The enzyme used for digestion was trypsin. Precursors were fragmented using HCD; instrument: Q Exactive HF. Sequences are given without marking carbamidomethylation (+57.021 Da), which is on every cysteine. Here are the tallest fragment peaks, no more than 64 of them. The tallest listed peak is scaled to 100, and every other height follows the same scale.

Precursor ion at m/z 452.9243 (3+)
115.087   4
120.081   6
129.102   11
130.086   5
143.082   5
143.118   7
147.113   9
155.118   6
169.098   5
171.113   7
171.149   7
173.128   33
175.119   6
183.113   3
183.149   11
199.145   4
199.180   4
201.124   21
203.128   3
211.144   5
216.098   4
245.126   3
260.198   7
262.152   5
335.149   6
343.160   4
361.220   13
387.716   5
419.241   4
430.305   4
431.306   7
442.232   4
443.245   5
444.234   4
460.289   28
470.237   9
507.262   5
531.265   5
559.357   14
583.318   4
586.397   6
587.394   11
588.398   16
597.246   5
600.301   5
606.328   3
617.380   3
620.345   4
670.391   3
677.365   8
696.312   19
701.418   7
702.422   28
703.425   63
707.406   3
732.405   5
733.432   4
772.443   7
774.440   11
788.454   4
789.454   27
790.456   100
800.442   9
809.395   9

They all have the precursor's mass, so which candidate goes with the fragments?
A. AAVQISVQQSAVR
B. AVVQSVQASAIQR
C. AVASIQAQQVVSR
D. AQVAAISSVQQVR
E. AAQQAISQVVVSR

Answer: E
How many b and y ions does each candidate match? 2 for A, 2 for B, 5 for C, 1 for D and 9 for E.

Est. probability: 99%
Fragment ions: a2 (115.087), b2 (143.082), y1 (175.119), y2-17 (245.126), y2 (262.152), y3 (361.220), y4 (460.289), b5 (470.237), y5 (559.357), b6 (583.318), y6-17 (670.391), y7 (774.440)